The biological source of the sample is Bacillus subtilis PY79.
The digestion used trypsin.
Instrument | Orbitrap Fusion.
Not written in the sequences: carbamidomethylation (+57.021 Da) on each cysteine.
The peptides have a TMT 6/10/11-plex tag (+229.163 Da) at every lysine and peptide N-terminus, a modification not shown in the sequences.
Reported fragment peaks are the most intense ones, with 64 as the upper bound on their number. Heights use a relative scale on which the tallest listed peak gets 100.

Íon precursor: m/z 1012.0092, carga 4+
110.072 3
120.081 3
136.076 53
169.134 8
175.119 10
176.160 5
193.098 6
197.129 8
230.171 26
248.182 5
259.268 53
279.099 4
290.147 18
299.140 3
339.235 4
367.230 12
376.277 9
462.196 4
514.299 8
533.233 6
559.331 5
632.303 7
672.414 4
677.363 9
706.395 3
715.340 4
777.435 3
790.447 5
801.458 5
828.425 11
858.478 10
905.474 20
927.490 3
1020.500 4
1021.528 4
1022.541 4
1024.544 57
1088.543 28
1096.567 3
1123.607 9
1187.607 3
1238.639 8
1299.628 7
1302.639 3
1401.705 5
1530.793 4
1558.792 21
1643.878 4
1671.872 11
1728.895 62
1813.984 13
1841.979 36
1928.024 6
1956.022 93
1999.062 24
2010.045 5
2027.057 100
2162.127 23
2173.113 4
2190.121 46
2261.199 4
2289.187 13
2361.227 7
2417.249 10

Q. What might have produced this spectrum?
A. HFYIN[+0.9840]DRPVGELGLNAYVAGYYDVPVLM[+15.9949]VAGDDR - 99%

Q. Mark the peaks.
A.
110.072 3 immonium H
120.081 3 immonium F
136.076 53 immonium Y
169.134 8 internal-PV-CO
175.119 10 y1+
176.160 5 ?
193.098 6 ?
197.129 8 internal-PV
230.171 26 tag ion
248.182 5 ?
259.268 53 ?
279.099 4 internal-YD
290.147 18 y2+
299.140 3 ?
339.235 4 a1+
367.230 12 b1+
376.277 9 ?
462.196 4 y4+
514.299 8 b2+
533.233 6 y5+
559.331 5 ?
632.303 7 y6+
672.414 4 ?
677.363 9 b3+
706.395 3 ?
715.340 4 y7-CH4SO+
777.435 3 ?
790.447 5 b4+
801.458 5 ?
828.425 11 y8-CH4SO+
858.478 10 ?
905.474 20 b5+
927.490 3 y9-CH4SO+
1020.500 4 b6+
1021.528 4 ?
1022.541 4 ?
1024.544 57 y10-CH4SO+
1088.543 28 y10+
1096.567 3 ?
1123.607 9 y11-CH4SO+
1187.607 3 y11+
1238.639 8 y12-CH4SO+
1299.628 7 y24-H2O++
1302.639 3 y12+
1401.705 5 y13-CH4SO+
1530.793 4 a11+
1558.792 21 b11+
1643.878 4 a12+
1671.872 11 b12+
1728.895 62 b13+
1813.984 13 a14+
1841.979 36 b14+
1928.024 6 a15+
1956.022 93 b15+
1999.062 24 a16+
2010.045 5 b16-NH3+
2027.057 100 b16+
2162.127 23 a17+
2173.113 4 b17-NH3+
2190.121 46 b17+
2261.199 4 a18+
2289.187 13 b18+
2361.227 7 ?
2417.249 10 b20+

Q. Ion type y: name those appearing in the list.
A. y1, y2, y4, y5, y6, y10, y11 and y12.

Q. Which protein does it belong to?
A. D-aminopeptidase (dppA, P26902), residues 123 to 156.

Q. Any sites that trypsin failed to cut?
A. No missed sites.

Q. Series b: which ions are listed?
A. b1, b2, b3, b4, b5, b6, b11, b12, b13, b14, b15, b16, b17, b18 and b20.